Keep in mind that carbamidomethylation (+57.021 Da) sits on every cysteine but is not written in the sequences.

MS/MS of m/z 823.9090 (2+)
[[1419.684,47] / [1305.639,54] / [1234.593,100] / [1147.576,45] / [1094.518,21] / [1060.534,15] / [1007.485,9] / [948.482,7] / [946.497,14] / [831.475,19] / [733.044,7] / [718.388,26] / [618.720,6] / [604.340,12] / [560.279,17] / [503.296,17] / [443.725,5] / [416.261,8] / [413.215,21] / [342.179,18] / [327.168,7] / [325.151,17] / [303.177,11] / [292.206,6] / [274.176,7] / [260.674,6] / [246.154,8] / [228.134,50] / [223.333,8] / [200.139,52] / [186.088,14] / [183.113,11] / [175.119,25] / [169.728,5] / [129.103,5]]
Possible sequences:
#1 NLNASSNDLNTSLQR	99%
Mods: none
Molecular formula: C65H111N23O27
Monoisotopic mass: 1645.8020 Da
Matched intensity: 81%
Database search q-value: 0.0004
From protein: B-type flagellin (fliC, P72151)
Residues: 17-31
Protein's organism: Pseudomonas aeruginosa
Measured neutral mass: 1645.803 Da
Residues the ladder does not order: N1-L2
Identified fragments: 175.119: y1, 186.088: internal NA, 200.139: a2, 228.134: b2, 303.177: y2, 325.151: b3-NH3, 342.179: b3, 413.215: b4, 416.261: y3, 503.296: y4, 604.340: y5, 718.388: y6, 831.475: y7, 946.497: y8, 1060.534: y9, 1147.576: y10, 1234.593: y11, 1305.639: y12, 1419.684: y13

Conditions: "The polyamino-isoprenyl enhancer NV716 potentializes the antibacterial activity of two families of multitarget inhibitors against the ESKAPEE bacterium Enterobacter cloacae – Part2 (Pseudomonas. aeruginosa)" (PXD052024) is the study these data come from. This one is from Pseudomonas aeruginosa BWHPSA046. The sample: strain: PAO1; material: total cell lysate; extract: streptavidin enrichment of desthiobiotin-clicked proteins. The digest was prepared with trypsin. Spectrometer: Q Exactive Plus. Peaks come from MaxQuant's processed lists, in which most multiply charged fragments are given as 1+.